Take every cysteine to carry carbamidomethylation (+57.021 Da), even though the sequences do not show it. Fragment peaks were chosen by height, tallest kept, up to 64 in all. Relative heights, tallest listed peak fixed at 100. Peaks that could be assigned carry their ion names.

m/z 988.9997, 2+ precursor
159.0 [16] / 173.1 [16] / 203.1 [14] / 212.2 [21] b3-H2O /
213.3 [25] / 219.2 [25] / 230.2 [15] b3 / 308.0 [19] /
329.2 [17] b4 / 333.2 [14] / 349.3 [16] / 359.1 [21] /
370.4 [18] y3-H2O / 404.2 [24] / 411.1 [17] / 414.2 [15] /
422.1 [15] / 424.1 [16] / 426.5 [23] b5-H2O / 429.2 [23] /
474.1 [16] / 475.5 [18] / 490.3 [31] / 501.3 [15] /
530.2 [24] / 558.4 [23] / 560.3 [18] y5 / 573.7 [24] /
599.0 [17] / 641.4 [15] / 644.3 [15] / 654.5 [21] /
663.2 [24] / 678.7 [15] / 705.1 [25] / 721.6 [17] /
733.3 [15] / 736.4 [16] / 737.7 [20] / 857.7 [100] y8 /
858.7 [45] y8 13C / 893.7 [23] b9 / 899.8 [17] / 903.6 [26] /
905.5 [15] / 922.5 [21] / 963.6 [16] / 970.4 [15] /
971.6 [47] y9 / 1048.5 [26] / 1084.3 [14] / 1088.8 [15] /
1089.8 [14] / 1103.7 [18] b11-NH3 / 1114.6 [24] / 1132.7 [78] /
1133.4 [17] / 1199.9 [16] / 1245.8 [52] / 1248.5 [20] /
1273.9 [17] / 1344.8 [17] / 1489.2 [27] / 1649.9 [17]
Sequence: AGTVDFTSNLNPEATAQIK (prob. 90%)
Modifications: none | Chemical formula: C85H137N23O31 | Error: -0.1 ppm | Backbone bonds with an ion: 6 of 18 | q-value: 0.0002 | Species: Deinococcus radiodurans | Precursor neutral mass: 1975.985 Da | Stretches of unproven order: A1-T3, D5-N9, P12-A14, T15-K19

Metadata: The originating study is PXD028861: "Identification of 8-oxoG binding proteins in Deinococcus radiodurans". The analysed material came from Deinococcus radiodurans R1 = ATCC 13939 = DSM 20539. Sample conditions: strain: R1 (ATCC 13939); material: whole-cell lysate; genotype: wild type; treatment: 8-oxoG-modified RNA bait; medium: TGY; time: harvested at OD600 0.8; extract: RNA affinity pull-down eluate. The protease used was trypsin. Note that fragmentation was by HCD. Fragments were measured at unit resolution, so match them within 0.5 m/z.